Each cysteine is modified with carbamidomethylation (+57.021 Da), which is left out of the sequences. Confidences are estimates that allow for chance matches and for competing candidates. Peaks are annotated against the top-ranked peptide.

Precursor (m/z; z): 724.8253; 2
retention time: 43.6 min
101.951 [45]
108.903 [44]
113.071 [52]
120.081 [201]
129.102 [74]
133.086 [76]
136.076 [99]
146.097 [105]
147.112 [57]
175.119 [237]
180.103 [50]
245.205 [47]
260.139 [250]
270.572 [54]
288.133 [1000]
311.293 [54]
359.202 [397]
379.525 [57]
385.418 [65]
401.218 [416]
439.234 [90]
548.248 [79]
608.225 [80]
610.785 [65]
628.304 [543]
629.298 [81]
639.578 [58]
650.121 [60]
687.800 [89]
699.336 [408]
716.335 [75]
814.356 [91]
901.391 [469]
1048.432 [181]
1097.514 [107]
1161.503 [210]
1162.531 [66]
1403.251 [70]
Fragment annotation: F immonium (120.081); a(1) (146.097); y(1) (175.119); a(2) (260.139); b(2) (288.133); y(3) (359.202); b(3) (401.218); b(4) (548.248); y(6) (628.304); y(7) (699.336); y(8) (814.356); y(9) (901.391); y(10) (1048.432); y(11)-CH4SO (1097.514); y(11) (1161.503)
Top hit: [Delta:H(2)C(2)]-FNLM[Oxidation]SDAPGDSPR (confidence 85%)
Mods: an acetaldehyde adduct on the N-terminus and oxidation on M4 | Precursor error: -2.9 ppm | Matched intensity: 76% | Source protein: Protocadherin 1 (Pcdh1, F7BJK1)

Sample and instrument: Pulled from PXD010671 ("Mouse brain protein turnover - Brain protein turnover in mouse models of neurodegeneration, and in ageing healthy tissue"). Source organism: Mus musculus. Conditions of this sample: medium: heavy lysine (13C6-lysine) diet. Digestion was done with trypsin. The spectra come from Q Exactive, and fragmentation was by HCD.